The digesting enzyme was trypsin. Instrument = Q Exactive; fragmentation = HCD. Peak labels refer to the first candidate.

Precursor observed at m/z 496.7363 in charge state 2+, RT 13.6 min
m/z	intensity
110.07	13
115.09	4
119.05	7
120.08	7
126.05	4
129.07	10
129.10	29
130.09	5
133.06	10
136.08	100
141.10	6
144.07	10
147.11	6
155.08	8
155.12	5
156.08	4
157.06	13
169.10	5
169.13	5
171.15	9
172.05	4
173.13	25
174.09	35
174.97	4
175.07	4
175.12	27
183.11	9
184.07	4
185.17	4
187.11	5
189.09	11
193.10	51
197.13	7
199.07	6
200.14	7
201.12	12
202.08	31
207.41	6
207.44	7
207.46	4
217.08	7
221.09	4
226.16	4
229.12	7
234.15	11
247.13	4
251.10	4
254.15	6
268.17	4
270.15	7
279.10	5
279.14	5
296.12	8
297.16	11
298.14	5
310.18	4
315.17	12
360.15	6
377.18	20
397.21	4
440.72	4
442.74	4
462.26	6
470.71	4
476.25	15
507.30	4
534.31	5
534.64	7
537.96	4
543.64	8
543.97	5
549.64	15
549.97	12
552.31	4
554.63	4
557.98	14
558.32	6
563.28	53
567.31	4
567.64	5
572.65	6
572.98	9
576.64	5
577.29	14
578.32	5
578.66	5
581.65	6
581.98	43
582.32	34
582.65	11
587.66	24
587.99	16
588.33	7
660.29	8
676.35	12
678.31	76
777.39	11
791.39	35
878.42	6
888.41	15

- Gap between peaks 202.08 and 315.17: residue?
  The residue matching the gap of 113.09 is leucine or isoleucine (L/I), residue mass 113.08.

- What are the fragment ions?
  y1+ +R 175.12; y3+ +SD 377.18; y4+ +V 476.25; y5+ +S 563.28; y6+ +D 678.31; y7+ +L 791.39; y8+ +S 878.42; b2+ +NS 202.08; b3+ +L 315.17; y3-NH3+ 360.15; y6-H2O+ 660.29; b2-H2O+ 184.07; b3-H2O+ 297.16; b3-NH3+ 298.14; a2+ 174.09

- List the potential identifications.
  NSLDSVSDR (99%)